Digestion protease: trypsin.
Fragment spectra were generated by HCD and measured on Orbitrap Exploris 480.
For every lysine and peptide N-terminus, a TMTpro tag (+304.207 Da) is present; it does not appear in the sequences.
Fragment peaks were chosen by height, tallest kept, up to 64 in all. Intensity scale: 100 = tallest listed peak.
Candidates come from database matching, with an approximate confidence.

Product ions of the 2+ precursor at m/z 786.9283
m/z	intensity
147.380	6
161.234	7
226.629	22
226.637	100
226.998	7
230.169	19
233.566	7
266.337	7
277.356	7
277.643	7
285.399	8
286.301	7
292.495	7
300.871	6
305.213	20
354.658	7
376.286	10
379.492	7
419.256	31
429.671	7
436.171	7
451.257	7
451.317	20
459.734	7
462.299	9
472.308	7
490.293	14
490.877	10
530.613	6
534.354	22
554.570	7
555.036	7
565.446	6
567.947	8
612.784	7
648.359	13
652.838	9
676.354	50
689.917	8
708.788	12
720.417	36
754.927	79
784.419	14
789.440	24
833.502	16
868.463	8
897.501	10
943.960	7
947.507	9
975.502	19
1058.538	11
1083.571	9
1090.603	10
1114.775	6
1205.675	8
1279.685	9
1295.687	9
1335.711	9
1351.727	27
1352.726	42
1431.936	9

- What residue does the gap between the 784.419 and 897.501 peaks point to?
  Subtraction gives 113.082, which matches the residue mass of leucine or isoleucine (L/I) (113.084).

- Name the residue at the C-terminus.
  Lysine, i.e. K.

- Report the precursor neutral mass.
  1571.842 Da, obtained as 2 × (m/z − 1.00728).

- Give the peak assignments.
  y1+ +K	451.317
y4+ +GEM[Oxidation]	784.419
y5+ +I	897.501
y7+ +GE	1083.571
b1+ +N	419.256
b2+ +A	490.293
b4+ +GE	676.354
b5+ +I	789.440
b7+ +GE	975.502
y2-CH4SO+	534.354
y4-CH4SO+	720.417
y5-CH4SO+	833.502
y8-CH4SO+	1090.603
b8-CH4SO+	1058.538
a2+	462.299
a4+	648.359
a7+	947.507
p-CH4SO++	754.927
whole tag	305.213

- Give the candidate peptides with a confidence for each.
  NAGEIGEM[Oxidation]K
Probability: 0.99